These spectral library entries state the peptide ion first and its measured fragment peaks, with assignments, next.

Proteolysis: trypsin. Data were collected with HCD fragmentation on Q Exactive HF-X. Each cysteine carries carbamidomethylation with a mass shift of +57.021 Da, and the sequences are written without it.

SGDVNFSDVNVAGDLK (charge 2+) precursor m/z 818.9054
120.083/21 imm(F)
129.104/29 y1-H2O
130.088/13 y1-NH3
133.088/8
136.078/8
147.115/28 y1
169.100/18
187.111/8
214.122/8
217.137/100
226.122/8
245.132/30
260.091/75 b3
260.201/26 y2
282.186/15
331.167/24 a4
349.155/7 int NFS
359.161/13 b4
360.160/28
410.283/10
420.193/8
428.192/8
428.293/61
432.251/16 y4
456.179/19 b5-NH3
473.205/7 b5
489.201/8
503.291/25 y5
556.387/8
569.248/7
572.242/11
602.360/7 y6
620.278/10 b6
670.436/9
678.331/9
716.405/17 y7
779.717/8
780.050/9
783.526/10
785.391/7
785.719/51
786.055/51
786.395/21
815.475/11 y8
892.467/15
898.554/8
930.502/19 y9
933.981/12
998.002/7
998.503/18
1017.536/61 y10
1047.008/7
1055.516/13
1056.014/47
1089.598/14
1104.579/7
1105.011/11
1129.075/9
1129.553/40
1164.604/29 y11
1178.544/9
1217.672/7
1218.685/7
1278.651/35 y12
Est. probability: 99%

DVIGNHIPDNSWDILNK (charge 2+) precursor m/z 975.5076
101.073/10
120.083/7
129.068/10
129.104/29 y1-H2O
130.088/10 y1-NH3
133.088/7
136.078/16
147.115/24 y1
196.147/17
197.131/31
211.111/7
213.090/8
214.158/58
215.106/10 b2
224.142/11
225.126/9
228.138/39
242.153/19
261.159/33 y2
310.180/20 b3-H2O
338.186/8
339.170/13
341.223/24 int ILN
374.245/19 y3
376.154/9
398.207/8
408.193/37
422.221/7 int IGNH
425.219/9
426.204/19
473.247/24
487.331/15 y4
521.282/9
535.304/7
592.307/8
596.313/7
608.323/13 a6
636.319/49 b6
685.329/100
715.275/8 int PDNSWD
721.410/16 a7
732.354/16
749.404/59 b7
901.416/14
966.989/15 precursor-NH3 2+
970.122/16
970.453/19
970.784/11
989.523/7 y8
1083.981/12
1112.520/16
1186.035/37
1187.008/13
1201.601/64 y10
1238.609/16
1243.066/8
1314.683/10 y11
1337.685/8
1343.101/14
1450.760/7
1451.756/8 y12
1463.686/10 b13
1686.726/15
1687.707/8
Est. probability: 99%

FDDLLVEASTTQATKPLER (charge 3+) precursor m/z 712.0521
101.073/12 imm(Q)
102.057/18 imm(E)
120.083/54 imm(F)
136.078/100
169.136/22
175.122/33 y1
183.153/15
197.131/16
201.127/22
215.142/11
217.137/15
229.122/25
235.111/11 a2
244.096/15
249.163/18
258.113/15
263.106/19 b2
303.182/29
342.208/12 int DLL
344.148/12 int DDL
378.135/71 b3
426.739/13
432.227/26
463.223/17 a4
491.216/13 b4
491.259/15
491.763/25
492.271/11
514.307/30 y4
540.796/13
541.297/17
545.313/38
604.307/11 b5
608.806/13
616.347/18 y11 2+
622.833/16
651.864/33 y12 2+
654.334/16
654.833/59
674.356/30
679.378/13
716.386/53 y13 2+
724.411/17
743.454/13 y6
765.920/71 y14 2+
775.405/83
814.489/13 y7
822.465/38 y15 2+
848.405/11
852.468/14
880.491/13
888.492/38
889.493/40
936.516/10 y17 2+
942.554/11 y8
981.515/43
982.516/50
1034.542/11
1051.560/38
1052.559/56
1080.583/30
1081.585/43
1243.658/13
1244.655/24
Est. probability: 99%

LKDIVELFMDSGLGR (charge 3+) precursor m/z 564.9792
104.055/28 imm(M)
120.083/97 imm(F)
129.104/16
132.104/7
136.077/6
175.122/16 y1
183.116/7
185.167/5
199.183/30
200.142/48
200.204/18
201.126/16 int DI-CO
203.121/5
215.142/6 int EL-CO
218.215/9
227.178/25
228.137/13 int GLG
229.121/15 int DI
231.173/15
232.144/7 y2
233.167/15 int LF-CO
243.136/5 int EL
247.079/6 int MD
251.125/14
261.164/6 int LF
300.926/32
300.968/6
328.192/6 int DIV
340.264/5
342.203/5
345.228/7 y3
357.220/7 b3
358.165/6
368.180/5 y7 2+
402.253/28 y4
418.955/9
454.751/6
457.233/7 int DIVE
467.757/11
470.299/7 b4
489.284/68 y5
545.337/5
546.354/7
547.306/4
569.373/7 b5
586.301/9 y6-H2O
604.313/100 y6
678.320/6
680.408/7 b6-H2O
698.418/21 b6
711.391/16
717.346/6 y7-H2O
722.351/8
735.353/65 y7
741.427/5
766.370/6
773.448/6
811.505/29 b7
824.477/28
845.489/5
882.427/23 y8
902.492/34
958.577/16 b8
1025.569/6
Est. probability: 99%

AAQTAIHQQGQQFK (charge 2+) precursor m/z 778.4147
101.073/40 imm(Q)
115.089/8 a2
120.083/8 imm(F)
129.104/12 y1-H2O
130.088/6 y1-NH3
143.084/17 b2
147.115/27 y1
218.149/11
226.123/8
230.117/8 int QT
244.132/7
271.144/24 b3
294.185/30 y2
297.160/7
300.949/12
315.173/7
354.183/15 b4-H2O
372.192/18 b4
404.237/10 y3-H2O
405.220/6 y3-NH3
408.196/9
415.233/7 a5
419.592/10
422.247/14 y3
425.223/36 b5-H2O
443.230/36 b5
500.760/9 y8 2+
538.309/9 b6-H2O
539.297/7 b6-NH3
556.321/20 b6
557.308/15 y9 2+
592.822/8 y10 2+
607.326/22 y5
608.320/7
631.826/9 b12 2+
640.817/10
641.319/21
643.350/21 y11 2+
690.338/7
693.374/18 b7
698.372/9 y12-H2O 2+
698.863/21 y12-NH3 2+
707.369/15 y12 2+
714.396/15
718.359/12 y6-NH3
734.390/9 y13-NH3 2+
735.387/28 y6
742.897/15 y13 2+
760.903/9
769.406/22 precursor-H2O 2+
769.900/43 precursor-NH3 2+
821.439/13 b8
846.427/17 y7-NH3
863.445/30 y7
949.503/10 b9
983.484/7 y8-NH3
1000.511/100 y8
1113.594/45 y9
1134.580/14 b11
1184.621/24 y10
1185.638/11
1262.656/11 b12
1285.688/21 y11
1409.693/9 b13
Est. probability: 99%